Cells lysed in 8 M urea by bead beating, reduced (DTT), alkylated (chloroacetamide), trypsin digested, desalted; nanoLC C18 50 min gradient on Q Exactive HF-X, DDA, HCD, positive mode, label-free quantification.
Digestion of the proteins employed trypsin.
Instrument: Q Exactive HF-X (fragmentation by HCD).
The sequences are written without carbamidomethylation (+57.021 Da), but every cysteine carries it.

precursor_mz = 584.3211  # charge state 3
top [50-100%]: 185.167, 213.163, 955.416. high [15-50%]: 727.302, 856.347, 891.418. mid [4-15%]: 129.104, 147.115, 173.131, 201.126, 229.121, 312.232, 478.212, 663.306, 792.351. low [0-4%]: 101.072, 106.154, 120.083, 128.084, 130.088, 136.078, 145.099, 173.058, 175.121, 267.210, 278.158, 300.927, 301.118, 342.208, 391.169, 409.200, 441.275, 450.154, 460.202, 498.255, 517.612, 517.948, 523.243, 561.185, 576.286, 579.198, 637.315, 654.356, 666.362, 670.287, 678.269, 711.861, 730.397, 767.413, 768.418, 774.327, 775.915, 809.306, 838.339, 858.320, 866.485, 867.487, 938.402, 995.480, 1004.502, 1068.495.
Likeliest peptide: SIKDALQHQNNVLDR 0.90
Formula: C73H123N25O25
Calculated mass: 1749.9122 Da
Precursor error: +16.7 ppm
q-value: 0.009
From protein: Deoxynucleoside kinase (RAK27_08135, A0AAW9JTM2)
Residues: 70-84
Protein's organism: Carnobacterium maltaromaticum
Measured neutral mass: 1749.941 Da
Order taken from the database: S1-I2, A5-Q7, H8-Q9, N10-D14
Identified fragments:
m/z 175.121: y1
m/z 730.397: y6
m/z 498.255: y8++
m/z 654.356: y11++
m/z 711.861: y12++
m/z 775.915: y13++
m/z 517.612: y13+++
m/z 201.126: b2
m/z 767.413: y13-NH3++
m/z 1004.502: b9-NH3
m/z 173.131: a2
m/z 101.072: imm Q
m/z 517.948: y13+++ 13C
Probably co-isolated: VIVEGM[Oxidation]NMMK (2+, m/z 584.29): y1 147.115, b2 213.163, y2 278.158, b3 312.232, y3 409.200, b4 441.275, y4 523.243, y6 727.302, y7 856.347, y8 955.416, y9 1068.495